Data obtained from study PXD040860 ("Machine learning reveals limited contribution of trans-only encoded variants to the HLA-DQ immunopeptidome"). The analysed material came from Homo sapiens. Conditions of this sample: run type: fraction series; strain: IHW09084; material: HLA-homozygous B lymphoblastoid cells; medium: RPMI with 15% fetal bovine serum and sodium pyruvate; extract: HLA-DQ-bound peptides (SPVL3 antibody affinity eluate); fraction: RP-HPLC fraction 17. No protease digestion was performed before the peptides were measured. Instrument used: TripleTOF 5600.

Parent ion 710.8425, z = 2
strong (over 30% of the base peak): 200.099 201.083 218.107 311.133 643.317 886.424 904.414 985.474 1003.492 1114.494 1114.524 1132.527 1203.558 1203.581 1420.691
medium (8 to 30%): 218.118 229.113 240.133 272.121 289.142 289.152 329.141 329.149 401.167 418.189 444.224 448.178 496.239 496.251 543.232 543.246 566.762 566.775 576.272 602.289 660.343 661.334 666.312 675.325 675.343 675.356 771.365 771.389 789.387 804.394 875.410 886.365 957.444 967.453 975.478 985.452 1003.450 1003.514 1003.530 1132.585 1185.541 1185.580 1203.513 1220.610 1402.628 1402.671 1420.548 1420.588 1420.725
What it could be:
1) EAQKGFQDVEAQA (prob. 99%)
Molecular formula: C60H93N17O23
Calculated mass: 1419.6630 Da
Precursor error: +5.2 ppm
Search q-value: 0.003
Protein: Bone marrow stromal antigen 2 (BST2, Q10589)
Taxon: Homo sapiens
Residues whose order the peaks leave open: E1-A2, K4-F6
Peak identities: 289.152 -> y3 | 418.189 -> y4 | 1220.610 -> y11 | 201.083 -> b2 | 329.149 -> b3 | 661.334 -> b6 | 789.387 -> b7 | 904.414 -> b8 | 1003.492 -> b9 | 1132.527 -> b10 | 566.762 -> b10^2 | 1203.558 -> b11 | 602.289 -> b11^2 | 666.312 -> b12^2 | 272.121 -> y3-NH3 | 401.167 -> y4-NH3 | 311.133 -> b3-H2O | 496.251 -> b5-H2O | 643.317 -> b6-H2O | 771.389 -> b7-H2O | 985.474 -> b9-H2O | 1114.524 -> b10-H2O | 1185.541 -> b11-H2O